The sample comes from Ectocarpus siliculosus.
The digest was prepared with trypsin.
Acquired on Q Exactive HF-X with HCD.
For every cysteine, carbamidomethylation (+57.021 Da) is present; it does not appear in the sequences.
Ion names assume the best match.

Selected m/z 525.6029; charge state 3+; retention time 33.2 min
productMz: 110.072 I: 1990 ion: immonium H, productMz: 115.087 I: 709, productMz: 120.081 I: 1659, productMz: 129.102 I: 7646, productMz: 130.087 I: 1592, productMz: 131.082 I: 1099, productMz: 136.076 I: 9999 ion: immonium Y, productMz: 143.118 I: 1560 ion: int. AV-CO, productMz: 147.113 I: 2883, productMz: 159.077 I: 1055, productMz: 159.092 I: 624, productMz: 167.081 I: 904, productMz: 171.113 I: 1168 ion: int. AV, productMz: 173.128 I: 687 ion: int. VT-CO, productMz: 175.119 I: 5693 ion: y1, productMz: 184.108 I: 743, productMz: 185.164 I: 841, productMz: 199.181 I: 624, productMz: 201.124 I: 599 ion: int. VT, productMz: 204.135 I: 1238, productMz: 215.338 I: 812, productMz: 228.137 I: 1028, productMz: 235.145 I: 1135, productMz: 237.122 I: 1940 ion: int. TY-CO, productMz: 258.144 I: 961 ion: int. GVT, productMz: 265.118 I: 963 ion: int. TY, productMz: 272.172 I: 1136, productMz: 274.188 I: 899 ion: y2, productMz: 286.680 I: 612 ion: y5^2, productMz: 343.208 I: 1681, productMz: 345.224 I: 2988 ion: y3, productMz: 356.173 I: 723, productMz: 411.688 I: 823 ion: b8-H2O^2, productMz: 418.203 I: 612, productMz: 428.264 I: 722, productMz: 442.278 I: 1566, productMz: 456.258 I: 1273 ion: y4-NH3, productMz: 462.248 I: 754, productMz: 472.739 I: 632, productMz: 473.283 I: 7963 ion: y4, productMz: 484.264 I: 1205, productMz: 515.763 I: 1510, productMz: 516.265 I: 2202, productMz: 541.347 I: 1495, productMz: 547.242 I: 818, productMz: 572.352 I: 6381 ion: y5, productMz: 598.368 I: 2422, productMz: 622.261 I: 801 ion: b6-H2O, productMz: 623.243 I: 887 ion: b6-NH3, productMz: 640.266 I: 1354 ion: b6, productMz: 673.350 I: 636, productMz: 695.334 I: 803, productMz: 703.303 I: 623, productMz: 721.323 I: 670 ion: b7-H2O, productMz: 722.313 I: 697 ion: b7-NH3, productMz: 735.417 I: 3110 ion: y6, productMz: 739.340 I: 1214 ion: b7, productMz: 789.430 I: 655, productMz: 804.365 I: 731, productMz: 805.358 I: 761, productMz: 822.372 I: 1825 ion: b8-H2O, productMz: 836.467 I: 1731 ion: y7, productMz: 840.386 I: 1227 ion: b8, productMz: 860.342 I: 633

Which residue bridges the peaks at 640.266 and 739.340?
With a residue mass of 99.068, valine (V) matches the gap of 99.074.

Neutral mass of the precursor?
The neutral mass is 1573.787 Da, from (m/z − 1.00728) × 3.

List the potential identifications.
QSHTEGVTYVQAVR
Conf.: very strong, 99%
Could also be: none

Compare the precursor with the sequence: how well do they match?
The mass error is +1.3 ppm, as the calculated m/z is 525.6022.

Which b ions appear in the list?
b6, b7 and b8.

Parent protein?
Mitochondrial carrier protein (Esi_0132_0023, D8LEK6), residues 233 to 246.